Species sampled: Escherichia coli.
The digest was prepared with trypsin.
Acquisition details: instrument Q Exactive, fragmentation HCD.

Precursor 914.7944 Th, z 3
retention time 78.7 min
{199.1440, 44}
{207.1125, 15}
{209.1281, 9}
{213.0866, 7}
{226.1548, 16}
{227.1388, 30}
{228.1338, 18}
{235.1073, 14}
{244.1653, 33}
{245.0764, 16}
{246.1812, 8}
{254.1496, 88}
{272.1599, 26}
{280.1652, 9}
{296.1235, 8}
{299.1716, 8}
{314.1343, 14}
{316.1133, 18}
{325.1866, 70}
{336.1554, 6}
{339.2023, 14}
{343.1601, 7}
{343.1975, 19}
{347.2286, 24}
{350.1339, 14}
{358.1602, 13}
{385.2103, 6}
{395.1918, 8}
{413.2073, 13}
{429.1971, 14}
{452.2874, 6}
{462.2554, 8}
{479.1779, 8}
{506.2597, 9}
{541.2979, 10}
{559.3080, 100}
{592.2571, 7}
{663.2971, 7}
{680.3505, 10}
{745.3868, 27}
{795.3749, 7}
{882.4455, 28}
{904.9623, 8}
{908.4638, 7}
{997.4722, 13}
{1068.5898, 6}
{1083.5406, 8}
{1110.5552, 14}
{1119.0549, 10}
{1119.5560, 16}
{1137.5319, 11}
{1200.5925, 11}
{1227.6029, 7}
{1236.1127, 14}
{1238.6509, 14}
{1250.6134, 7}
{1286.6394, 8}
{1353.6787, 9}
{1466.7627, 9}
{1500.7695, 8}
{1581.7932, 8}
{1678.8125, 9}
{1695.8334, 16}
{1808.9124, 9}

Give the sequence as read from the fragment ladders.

Neutral precursor mass: 2741.361 Da, from m/z 914.7944 at charge 3+.

The y ladder begins at 19.018 (water plus a proton) and is read from the C-terminus:
y2 246.1812: +227.1634 = a gap, perhaps K + V
y3 347.2286: +101.0474 = T
y4 462.2554: +115.0268 = D
y5 559.3080: +97.0526 = P
y6 745.3868: +186.0788 = W
y7 882.4455: +137.0587 = H
y8 997.4722: +115.0267 = D
y9 1110.5552: +113.0830 = L/I
y10 1238.6509: +128.0957 = K
y11 1353.6787: +115.0278 = D
y12 1466.7627: +113.0840 = L/I
y13 1581.7932: +115.0305 = D
y14 1695.8334: +114.0402 = N
y15 1808.9124: +113.0790 = L/I
Step from the last y ion to MH+: 933.46 = a gap, left open

Start at 1.007 (a proton) and follow the b series from the N-terminus:
b? 272.1599: +271.1526 = a gap, left open
b? 343.1975: +71.0376 = A
b? 506.2597: +163.0622 = Y

b 506.2597 plus y 1808.9124 differs from the neutral mass plus two protons by 428.20 = a gap, left open

What the steps support is [271.1526]AY[428.20]LNDLDKLDHWPDT[227.1634]; they leave the rest open. L is written for L/I.

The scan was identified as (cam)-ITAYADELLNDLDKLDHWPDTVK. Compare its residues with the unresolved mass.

271.1526 Da is (cam)-IT, whose residues add up to 271.153.
428.20 Da is ADEL, whose residues add up to 428.191.
227.1634 Da is VK, whose residues add up to 227.163.
Its calculated mass is 2741.355 Da, and the precursor gives 2741.361.

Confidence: 0.85
Ion assignments:
int. AY-CO 207.1125
int. PD 213.0866
int. LN 228.1338
int. AY 235.1073
a2 244.1653
int. DE 245.0764
y2 246.1812
b2-H2O 254.1496
b2 272.1599
int. PDT-H2O 296.1235
int. PDT 314.1343
int. ADE 316.1133
b3-H2O 325.1866
int. TAY 336.1554
int. LND 343.1601
b3 343.1975
y3 347.2286
int. YAD 350.1339
int. DEL 358.1602
int. ADEL 429.1971
y4 462.2554
int. YADE 479.1779
b4 506.2597
y5-H2O 541.2979
y5 559.3080
y6 745.3868
y7 882.4455
y15^2 904.9623
y8 997.4722
y18^2 1083.5406
y9 1110.5552
y19^2 1119.0549
y19^2 M+1 1119.5560
y20^2 1200.5925
y21-NH3^2 1227.6029
y21^2 1236.1127
y10 1238.6509
y22^2 1286.6394
y11 1353.6787
y12 1466.7627
y13 1581.7932
y14-NH3 1678.8125
y14 1695.8334
y15 1808.9124